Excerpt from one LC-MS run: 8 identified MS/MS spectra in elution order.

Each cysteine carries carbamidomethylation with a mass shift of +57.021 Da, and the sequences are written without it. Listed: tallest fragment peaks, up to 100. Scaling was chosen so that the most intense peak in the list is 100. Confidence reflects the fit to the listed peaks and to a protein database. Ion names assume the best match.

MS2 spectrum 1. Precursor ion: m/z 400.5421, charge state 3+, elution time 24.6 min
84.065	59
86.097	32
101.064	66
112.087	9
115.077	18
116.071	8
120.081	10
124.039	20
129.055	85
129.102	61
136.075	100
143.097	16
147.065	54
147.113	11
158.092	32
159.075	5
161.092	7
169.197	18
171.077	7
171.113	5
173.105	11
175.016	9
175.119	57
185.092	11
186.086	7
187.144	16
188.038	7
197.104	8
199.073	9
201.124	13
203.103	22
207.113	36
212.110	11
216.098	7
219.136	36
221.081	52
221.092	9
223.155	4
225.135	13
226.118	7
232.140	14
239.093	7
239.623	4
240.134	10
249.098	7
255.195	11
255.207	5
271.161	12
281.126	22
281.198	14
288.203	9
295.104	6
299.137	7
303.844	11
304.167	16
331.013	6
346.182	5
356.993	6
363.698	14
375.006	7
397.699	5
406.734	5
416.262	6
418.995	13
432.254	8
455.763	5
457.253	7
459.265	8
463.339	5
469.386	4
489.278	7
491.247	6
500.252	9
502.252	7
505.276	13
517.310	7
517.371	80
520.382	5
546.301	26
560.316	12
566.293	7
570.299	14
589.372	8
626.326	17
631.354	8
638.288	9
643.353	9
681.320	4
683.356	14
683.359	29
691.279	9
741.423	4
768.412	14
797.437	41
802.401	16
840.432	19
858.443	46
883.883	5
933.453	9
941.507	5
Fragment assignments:
86.097,imm L/I
112.087,imm R-NH3
158.092,y1-NH3
175.119,y1
201.124,b2
232.140,y2
346.182,y3
397.699,y7-NH3²⁺
459.265,y4
491.247,y9-H2O²⁺
500.252,y9²⁺
546.301,y5
683.359,y6
Peptide candidates:
1. TVSTQHSLNGR, 90%
PTMs: none
Stretches of unproven order: T1-V2, S3-Q5

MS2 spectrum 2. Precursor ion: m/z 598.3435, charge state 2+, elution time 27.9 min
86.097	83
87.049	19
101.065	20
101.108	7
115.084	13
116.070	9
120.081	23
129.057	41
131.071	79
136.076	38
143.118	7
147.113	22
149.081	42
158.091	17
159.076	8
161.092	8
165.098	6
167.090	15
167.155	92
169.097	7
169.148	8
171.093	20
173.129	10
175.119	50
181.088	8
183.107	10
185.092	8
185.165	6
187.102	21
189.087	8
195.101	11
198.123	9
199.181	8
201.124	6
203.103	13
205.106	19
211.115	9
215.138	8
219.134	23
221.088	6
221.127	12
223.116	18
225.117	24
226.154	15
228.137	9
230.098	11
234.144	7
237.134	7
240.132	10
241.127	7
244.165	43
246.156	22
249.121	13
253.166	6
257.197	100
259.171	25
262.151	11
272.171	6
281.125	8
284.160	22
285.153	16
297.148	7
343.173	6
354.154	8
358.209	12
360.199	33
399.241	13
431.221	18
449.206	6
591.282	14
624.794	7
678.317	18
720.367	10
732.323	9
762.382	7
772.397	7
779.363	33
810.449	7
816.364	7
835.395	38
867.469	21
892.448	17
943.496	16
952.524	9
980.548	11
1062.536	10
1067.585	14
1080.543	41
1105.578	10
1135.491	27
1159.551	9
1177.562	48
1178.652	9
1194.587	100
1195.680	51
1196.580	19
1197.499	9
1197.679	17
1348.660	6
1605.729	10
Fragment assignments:
86.097,imm L/I
101.108,a1
147.113,y1
198.123,b2-H2O
226.154,y2-H2O
244.165,y2
358.209,y3
810.449,y7
867.469,y8
952.524,b9
980.548,y9
1067.585,y10
1195.680,precursor
Peptide candidates:
1. KSLGPNQLNPK, 90%
PTMs: none
Stretches of unproven order: P5-L8
Looks chimeric with: STIITSGTGGGSR [z=2] - y1 175.119, b2 189.087, y2 262.151, y7 591.282, y8 678.317, y9 779.363, y10 892.448

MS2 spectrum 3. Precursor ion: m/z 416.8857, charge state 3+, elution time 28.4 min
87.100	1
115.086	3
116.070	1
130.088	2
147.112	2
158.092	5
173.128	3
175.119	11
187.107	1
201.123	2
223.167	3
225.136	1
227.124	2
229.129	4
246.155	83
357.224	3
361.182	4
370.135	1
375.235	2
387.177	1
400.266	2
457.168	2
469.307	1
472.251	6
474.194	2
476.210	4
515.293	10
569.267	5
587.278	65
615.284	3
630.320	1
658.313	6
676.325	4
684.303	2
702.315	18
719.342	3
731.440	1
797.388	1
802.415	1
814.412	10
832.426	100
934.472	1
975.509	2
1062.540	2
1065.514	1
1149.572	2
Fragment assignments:
130.088,y1-NH3
147.112,y1
187.107,b2
731.440,y6
975.509,y8
1062.540,y9
1149.572,y10
Peptide candidates:
1. VSSDESDRLLK, 90%
PTMs: none
Stretches of unproven order: D4-E5, S6-L10

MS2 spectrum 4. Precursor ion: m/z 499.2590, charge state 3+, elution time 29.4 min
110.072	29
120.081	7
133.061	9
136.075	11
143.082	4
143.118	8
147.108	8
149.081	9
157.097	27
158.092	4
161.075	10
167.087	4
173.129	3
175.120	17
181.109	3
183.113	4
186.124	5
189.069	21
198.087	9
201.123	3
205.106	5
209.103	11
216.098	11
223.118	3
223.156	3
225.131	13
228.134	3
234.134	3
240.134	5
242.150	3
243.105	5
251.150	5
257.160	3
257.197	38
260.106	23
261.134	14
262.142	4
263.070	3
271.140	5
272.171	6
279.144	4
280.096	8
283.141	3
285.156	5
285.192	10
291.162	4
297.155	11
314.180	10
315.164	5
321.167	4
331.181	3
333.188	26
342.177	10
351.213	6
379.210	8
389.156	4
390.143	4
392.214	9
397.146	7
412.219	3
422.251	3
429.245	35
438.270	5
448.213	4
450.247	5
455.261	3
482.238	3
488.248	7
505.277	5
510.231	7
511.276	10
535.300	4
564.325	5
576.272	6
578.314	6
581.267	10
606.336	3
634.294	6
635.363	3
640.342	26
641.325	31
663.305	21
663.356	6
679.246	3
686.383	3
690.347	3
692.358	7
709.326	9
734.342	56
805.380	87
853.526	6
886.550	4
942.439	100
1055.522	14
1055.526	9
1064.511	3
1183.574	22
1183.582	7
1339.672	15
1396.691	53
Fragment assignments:
110.072,imm H
143.082,int(AA)
157.097,b2
158.092,y1-NH3
175.120,y1
181.109,int(HA-CO)
186.124,a3
209.103,int(HA)
216.098,y4-NH3²⁺
223.156,int(LH-CO)
228.134,int(VGA)
242.150,int(GAL)
251.150,int(LH)
271.140,int(GGVG)
285.156,int(GVGA)
333.188,y3
379.210,int(GALH)
448.213,y4
576.272,y5
663.305,y6
734.342,y7
805.380,y8
942.439,y9
1055.522,y10
1183.582,y12
1339.672,y14
1396.691,y15
Peptide candidates:
1. VGGVGALHAASQDASR, 99%
PTMs: none
Stretches of unproven order: G3-V4, G5-A6, A14-S15

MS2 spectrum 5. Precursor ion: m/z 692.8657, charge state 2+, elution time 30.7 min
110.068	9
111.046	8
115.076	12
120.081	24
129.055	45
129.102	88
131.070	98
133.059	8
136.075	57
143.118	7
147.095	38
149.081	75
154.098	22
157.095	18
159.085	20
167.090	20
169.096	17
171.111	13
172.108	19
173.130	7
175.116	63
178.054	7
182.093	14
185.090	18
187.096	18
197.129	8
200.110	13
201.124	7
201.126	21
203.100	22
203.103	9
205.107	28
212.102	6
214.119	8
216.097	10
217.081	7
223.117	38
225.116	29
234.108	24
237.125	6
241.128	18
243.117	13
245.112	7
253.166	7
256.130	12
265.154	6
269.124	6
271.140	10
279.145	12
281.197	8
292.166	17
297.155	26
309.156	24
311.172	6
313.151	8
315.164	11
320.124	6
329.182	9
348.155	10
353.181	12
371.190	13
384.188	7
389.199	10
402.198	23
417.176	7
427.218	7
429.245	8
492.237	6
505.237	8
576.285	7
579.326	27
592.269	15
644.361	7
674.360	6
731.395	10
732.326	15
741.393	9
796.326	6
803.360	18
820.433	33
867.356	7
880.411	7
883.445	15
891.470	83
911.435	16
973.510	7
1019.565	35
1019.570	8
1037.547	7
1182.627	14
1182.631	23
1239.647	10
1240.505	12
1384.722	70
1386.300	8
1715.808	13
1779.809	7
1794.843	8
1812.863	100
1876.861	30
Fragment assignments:
120.081,imm F
136.075,imm Y
185.090,b2-H2O
203.103,b2
265.154,y2
348.155,b3-H2O
820.433,y7
891.470,y8
1019.565,y9
1182.627,y10
1384.722,precursor
Peptide candidates:
1. TTYKASRPNTFV, 90%
PTMs: none
Stretches of unproven order: S6-T10, F11-V12

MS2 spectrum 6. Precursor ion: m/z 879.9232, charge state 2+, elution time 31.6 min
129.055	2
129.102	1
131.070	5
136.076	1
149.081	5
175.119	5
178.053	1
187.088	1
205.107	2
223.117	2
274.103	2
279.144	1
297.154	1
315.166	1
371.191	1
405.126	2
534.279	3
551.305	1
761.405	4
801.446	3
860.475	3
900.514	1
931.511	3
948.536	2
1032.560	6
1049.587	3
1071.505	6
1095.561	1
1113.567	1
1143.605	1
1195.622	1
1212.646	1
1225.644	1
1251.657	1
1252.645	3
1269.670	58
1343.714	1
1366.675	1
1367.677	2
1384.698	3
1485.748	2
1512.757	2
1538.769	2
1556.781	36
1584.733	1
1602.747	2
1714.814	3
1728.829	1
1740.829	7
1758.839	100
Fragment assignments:
136.076,imm Y
175.119,y1
274.103,b3
534.279,y4-NH3
551.305,y4
761.405,y6-NH3
860.475,y7-NH3
931.511,y8-NH3
948.536,y8
1032.560,y9-NH3
1049.587,y9
1195.622,y10-NH3
1212.646,y10
1251.657,y11-H2O
1252.645,y11-NH3
1269.670,y11
1366.675,y12-H2O
1367.677,y12-NH3
1384.698,y12
1485.748,y13
1538.769,y14-H2O
1556.781,y14
1584.733,b15
1758.839,precursor
Peptide candidates:
1. SDATDGYTAVQVGYRR, 99%
PTMs: none
Stretches of unproven order: S1-D2, A9-V12, G13-R15

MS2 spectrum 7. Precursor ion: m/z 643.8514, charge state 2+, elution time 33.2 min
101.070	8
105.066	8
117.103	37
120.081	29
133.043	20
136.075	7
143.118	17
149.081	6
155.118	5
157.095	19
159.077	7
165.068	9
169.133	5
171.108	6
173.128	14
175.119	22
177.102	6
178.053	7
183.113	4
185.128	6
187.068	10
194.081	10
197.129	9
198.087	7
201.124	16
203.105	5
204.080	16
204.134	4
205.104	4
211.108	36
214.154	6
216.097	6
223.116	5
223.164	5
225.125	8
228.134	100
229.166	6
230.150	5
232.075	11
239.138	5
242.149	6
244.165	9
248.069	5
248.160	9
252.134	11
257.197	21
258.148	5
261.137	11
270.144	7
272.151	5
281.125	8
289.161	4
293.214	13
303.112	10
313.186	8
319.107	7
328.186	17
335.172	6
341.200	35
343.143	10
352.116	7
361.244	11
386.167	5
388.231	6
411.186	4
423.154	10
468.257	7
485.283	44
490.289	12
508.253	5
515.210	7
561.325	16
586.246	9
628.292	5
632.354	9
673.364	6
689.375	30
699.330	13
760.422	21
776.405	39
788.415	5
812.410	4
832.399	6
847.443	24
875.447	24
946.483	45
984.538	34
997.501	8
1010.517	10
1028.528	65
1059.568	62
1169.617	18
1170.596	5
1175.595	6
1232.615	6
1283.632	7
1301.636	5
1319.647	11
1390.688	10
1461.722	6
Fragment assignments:
101.070,imm Q
211.108,b2-NH3
228.134,b2
230.150,y2-H2O
248.160,y2
313.186,int(QLA)
361.244,y3
386.167,int(ADAQ)
490.289,y4
561.325,y5
760.422,y7
875.447,y8
946.483,y9
1059.568,y10
1169.617,y11-H2O
1170.596,y11-NH3
Peptide candidates:
1. VQLADAQAEITK, 99%
PTMs: none
Stretches of unproven order: V1-Q2, A6-Q7, T11-K12

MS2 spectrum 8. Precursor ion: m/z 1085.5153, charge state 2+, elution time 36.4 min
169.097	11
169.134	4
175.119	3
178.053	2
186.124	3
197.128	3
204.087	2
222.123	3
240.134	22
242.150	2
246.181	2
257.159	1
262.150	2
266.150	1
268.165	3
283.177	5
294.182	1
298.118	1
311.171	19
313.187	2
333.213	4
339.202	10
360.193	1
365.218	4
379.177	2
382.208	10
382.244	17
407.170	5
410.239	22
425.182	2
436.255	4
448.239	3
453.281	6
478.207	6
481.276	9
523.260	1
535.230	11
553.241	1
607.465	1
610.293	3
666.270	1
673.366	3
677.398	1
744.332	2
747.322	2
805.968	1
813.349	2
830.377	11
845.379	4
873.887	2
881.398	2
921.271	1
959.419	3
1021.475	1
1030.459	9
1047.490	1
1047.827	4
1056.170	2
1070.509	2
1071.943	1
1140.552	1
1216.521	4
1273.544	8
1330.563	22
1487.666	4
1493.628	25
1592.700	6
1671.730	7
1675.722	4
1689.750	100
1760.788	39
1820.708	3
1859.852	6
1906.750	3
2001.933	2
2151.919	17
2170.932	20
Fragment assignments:
169.097,b2
169.134,int(PV-CO)
175.119,y1
197.128,int(PV)
222.123,b3-H2O
240.134,b3
242.150,int(AAV)
262.150,y2
268.165,int(VAP)
283.177,a4
311.171,b4
313.187,int(AAVA)
339.202,int(PAAV)
360.193,int(PVY)
382.244,a5
410.239,b5
453.281,a6
481.276,b6
523.260,y4
610.293,y5
677.398,b8
747.322,y14²⁺
813.349,y7-NH3
830.377,y7
845.379,y16²⁺
959.419,y8
1030.459,y9
1216.521,y11
1273.544,y12
1330.563,y13
1493.628,y14
1592.700,y15
1671.730,y16-H2O
1689.750,y16
1760.788,y17
1859.852,y18
2001.933,y20
Peptide candidates:
1. APAAVAPVYGGGEAEGYSNFSR, 99%
PTMs: none
Stretches of unproven order: A1-P2, G12-E13, G16-Y17, N19-F20

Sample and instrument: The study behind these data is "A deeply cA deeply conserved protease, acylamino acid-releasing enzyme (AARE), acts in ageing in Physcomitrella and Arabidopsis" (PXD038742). Protonema extracts; anti-GFP (GFP-Trap) immunoprecipitation of Citrine-tagged AARE; SDS-PAGE band excision or on-bead trypsin digestion, C18 StageTips; nanoLC-MS/MS on Orbitrap Q Exactive Plus; Mascot and MaxQuant label-free quantification. Recorded for this sample: organism: Physcomitrella patens. The protease used was trypsin.